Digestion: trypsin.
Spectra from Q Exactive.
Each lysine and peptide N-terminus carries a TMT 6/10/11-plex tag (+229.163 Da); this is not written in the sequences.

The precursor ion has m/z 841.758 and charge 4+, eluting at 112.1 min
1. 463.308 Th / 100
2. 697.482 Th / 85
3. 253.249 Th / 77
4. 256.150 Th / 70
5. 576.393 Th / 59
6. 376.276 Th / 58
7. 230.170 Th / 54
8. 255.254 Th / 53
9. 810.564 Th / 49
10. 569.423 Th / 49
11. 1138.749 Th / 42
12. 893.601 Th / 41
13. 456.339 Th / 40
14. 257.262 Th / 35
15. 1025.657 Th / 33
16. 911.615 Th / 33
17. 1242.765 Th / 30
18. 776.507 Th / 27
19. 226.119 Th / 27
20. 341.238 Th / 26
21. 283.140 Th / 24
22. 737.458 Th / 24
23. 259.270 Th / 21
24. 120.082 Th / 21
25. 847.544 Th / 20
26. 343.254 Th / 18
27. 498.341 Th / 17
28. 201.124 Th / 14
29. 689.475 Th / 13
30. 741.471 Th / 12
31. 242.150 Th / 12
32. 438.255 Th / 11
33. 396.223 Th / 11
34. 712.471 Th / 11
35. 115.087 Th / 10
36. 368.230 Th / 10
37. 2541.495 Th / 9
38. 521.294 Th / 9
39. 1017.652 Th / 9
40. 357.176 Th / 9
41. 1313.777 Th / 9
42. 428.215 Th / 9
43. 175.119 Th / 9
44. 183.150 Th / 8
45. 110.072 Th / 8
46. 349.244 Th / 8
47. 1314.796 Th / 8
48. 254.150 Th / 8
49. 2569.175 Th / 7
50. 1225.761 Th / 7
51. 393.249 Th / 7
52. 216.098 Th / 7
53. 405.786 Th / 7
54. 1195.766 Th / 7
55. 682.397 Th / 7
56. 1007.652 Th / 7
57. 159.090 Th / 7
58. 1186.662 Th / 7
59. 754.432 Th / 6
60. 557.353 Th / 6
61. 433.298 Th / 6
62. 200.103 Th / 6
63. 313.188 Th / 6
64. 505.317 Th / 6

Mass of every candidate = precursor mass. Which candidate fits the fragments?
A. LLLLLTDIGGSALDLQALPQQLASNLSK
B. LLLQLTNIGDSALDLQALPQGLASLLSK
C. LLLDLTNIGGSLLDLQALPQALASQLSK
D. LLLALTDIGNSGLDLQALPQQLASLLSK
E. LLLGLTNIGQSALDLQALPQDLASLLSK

B fits best. Matched b and y ions by option: 6 for A, 17 for B, 6 for C, 10 for D and 9 for E.

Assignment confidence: high, 99%
Peak labels:
376.276,y(1)
463.308,y(2)
576.393,y(3)
689.475,y(4)
776.507,y(5)
847.544,y(6)
1017.652,y(8)
1242.765,y(10)
343.254,b(1)
456.339,b(2)
569.423,b(3)
697.482,b(4)
810.564,b(5)
911.615,b(6)
1025.657,b(7)
1138.749,b(8)
1195.766,b(9)
893.601,b(6)-H2O
1007.652,b(7)-H2O
200.103,int(QA)
201.124,int(SL)
216.098,int(TN)
226.119,int(PQ)
242.150,int(LQ)
283.140,int(PQG)
313.188,int(LQA)
357.176,int(DLQ)
396.223,int(LPQG)
428.215,int(DLQA)
230.170,whole tag